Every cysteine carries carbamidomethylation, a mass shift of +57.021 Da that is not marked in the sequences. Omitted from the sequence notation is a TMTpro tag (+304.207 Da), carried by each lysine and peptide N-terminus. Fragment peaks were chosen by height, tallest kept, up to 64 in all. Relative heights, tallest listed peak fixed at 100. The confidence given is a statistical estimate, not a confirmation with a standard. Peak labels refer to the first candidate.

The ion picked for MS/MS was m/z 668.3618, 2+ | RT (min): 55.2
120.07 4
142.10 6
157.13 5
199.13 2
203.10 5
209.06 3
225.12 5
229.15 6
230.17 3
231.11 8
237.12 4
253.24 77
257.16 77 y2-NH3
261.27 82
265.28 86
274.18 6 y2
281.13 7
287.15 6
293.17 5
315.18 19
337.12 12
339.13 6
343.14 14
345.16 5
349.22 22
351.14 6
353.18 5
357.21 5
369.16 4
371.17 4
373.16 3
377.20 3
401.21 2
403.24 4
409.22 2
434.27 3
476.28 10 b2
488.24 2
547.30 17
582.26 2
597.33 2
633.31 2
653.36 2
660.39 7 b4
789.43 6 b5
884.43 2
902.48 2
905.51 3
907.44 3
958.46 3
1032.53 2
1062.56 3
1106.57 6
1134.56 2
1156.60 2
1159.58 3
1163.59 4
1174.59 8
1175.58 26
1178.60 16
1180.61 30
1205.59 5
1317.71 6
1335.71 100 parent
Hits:
  GNALEGSEVR [90%]
Mods: only the fixed ones; Theoretical neutral mass: 1334.7115 Da; Bonds covered: 4 of 9; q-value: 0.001; Measured neutral mass: 1334.709 Da; Order taken from the database: G1-N2, A3-L4, G6-E8, V9-R10

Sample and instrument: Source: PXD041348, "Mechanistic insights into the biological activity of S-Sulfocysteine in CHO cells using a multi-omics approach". The sample under study is from Cricetulus griseus. Experimental condition: run type: fraction series; strain: CHO-K1 GS; material: cells; extract: tryptic peptides, high pH reversed-phase fraction; fraction: fraction 1. The peptides come from proteins digested with trypsin. Mass spectrometer used: timsTOF Pro.